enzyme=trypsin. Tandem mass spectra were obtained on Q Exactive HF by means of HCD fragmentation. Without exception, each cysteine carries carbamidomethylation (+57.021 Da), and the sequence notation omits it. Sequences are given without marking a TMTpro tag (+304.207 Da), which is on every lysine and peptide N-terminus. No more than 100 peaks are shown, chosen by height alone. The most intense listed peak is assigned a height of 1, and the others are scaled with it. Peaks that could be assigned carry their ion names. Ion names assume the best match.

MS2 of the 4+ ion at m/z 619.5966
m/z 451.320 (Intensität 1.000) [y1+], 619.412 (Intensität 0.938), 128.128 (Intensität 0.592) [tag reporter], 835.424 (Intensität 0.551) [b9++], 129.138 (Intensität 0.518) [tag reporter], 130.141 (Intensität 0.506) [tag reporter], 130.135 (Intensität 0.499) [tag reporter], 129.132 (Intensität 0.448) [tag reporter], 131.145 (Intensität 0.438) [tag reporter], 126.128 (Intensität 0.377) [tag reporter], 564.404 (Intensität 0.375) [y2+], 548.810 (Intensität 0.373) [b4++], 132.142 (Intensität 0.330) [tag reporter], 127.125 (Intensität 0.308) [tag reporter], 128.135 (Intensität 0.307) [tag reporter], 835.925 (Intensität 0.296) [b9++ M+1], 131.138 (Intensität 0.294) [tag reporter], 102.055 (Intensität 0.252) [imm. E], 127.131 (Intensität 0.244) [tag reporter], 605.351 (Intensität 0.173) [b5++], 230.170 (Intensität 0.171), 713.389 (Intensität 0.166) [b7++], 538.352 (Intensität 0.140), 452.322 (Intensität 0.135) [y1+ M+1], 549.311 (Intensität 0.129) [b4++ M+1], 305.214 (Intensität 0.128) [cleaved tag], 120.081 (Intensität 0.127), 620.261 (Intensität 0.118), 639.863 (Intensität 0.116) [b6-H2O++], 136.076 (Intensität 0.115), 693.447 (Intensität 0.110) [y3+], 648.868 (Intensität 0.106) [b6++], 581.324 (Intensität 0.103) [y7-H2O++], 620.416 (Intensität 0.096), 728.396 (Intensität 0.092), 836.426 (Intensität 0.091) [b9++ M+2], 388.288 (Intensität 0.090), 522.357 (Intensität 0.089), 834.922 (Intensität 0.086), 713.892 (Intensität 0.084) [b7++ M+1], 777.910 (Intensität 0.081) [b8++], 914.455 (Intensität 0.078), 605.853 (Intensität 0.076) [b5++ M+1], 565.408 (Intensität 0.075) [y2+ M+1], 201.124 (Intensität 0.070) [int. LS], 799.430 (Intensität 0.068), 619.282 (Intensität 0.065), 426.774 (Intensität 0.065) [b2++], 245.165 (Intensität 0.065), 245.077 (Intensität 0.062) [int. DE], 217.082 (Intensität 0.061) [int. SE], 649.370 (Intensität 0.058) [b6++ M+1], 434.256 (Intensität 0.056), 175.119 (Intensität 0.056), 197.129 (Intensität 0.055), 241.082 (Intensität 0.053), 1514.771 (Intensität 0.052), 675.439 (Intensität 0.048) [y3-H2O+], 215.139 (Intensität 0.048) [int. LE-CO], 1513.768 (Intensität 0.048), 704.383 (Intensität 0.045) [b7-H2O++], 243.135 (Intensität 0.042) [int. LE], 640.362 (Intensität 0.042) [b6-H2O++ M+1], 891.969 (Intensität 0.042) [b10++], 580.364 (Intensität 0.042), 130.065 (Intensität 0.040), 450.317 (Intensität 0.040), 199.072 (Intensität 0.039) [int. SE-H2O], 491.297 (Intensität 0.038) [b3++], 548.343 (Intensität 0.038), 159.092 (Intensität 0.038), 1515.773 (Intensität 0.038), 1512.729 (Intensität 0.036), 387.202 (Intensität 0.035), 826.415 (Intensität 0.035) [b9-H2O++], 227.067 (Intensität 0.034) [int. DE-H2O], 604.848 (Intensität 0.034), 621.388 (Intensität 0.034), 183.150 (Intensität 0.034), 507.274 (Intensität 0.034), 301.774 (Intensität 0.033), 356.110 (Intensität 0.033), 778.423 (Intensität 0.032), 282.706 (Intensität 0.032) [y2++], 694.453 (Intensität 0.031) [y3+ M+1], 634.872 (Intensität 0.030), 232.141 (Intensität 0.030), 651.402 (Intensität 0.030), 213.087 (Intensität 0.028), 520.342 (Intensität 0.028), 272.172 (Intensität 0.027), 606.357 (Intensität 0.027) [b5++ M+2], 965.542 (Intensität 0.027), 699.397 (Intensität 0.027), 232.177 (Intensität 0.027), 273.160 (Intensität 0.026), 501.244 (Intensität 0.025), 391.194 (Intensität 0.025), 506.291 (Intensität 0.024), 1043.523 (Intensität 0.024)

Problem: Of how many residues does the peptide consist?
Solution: Its length is 13 residues.

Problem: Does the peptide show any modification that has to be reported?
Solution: Modifications to report: none.

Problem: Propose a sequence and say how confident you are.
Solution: KDEDLSEEDLELK
Probability correct: 0.99
Alternative assignments: none in contention

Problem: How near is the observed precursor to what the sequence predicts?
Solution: The error is 0.0 ppm, given a calculated m/z of 619.5966.

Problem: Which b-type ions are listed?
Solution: b2, b3, b4, b5, b6, b7, b8, b9 and b10.